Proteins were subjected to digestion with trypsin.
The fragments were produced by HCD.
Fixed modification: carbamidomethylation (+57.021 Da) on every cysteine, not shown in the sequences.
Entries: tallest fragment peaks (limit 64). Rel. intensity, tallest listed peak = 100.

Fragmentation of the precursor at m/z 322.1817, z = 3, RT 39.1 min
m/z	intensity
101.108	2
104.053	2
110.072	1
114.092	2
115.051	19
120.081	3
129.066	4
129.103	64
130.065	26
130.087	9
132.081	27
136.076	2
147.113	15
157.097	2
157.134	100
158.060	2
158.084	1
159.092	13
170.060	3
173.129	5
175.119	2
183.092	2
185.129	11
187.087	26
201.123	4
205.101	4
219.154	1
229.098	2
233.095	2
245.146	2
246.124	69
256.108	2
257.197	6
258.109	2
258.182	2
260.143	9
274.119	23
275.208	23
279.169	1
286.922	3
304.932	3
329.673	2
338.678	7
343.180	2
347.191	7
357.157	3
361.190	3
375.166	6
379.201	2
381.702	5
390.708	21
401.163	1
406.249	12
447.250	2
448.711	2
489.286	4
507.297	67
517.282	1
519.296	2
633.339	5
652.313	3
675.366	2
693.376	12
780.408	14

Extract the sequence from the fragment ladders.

For the precursor at m/z 322.1817 in charge state 3+, the neutral mass is 963.523 Da.

y ladder (C-terminus first), start = water + proton (19.018):
y1 147.113: +128.095 = K
y2 275.208: +128.095 = K
y3 406.249: +131.041 = M
y4 507.297: +101.048 = T
y5 693.376: +186.079 = W
y6 780.408: +87.032 = S
From the last y ion to the intact peptide (MH+): 184.12 = possibly A + L/I (order not shown)

From these steps alone: [gap 184.12]SWTMKK.

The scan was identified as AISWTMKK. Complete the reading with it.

AI weighs 184.121, for the gap of 184.12.
The whole peptide comes to 963.521 Da, against 963.523 measured.

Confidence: almost certain
Interpreted peaks: 101.11 = Imm-K | 104.05 = Imm-M | 129.10 = y1-H2O | 130.09 = y1-NH3 | 147.11 = y1 | 157.13 = a2 | 159.09 = Imm-W | 173.13 = int. IS-CO | 185.13 = b2 | 201.12 = int. IS | 205.10 = int. TM-CO | 233.10 = int. TM | 245.15 = y4-H2O++ | 246.12 = int. SW-CO | 256.11 = int. SW-H2O | 257.20 = y2-H2O | 258.18 = y2-NH3 | 260.14 = int. MK | 274.12 = int. SW | 275.21 = y2 | 338.68 = y5-NH3++ | 343.18 = int. TMK-H2O | 347.19 = y5++ | 357.16 = int. SWT-H2O | 361.19 = int. TMK | 375.17 = int. SWT | 381.70 = y6-H2O++ | 390.71 = y6++ | 406.25 = y3 | 447.25 = y7++ | 489.29 = y4-H2O | 507.30 = y4 | 675.37 = y5-H2O | 693.38 = y5 | 780.41 = y6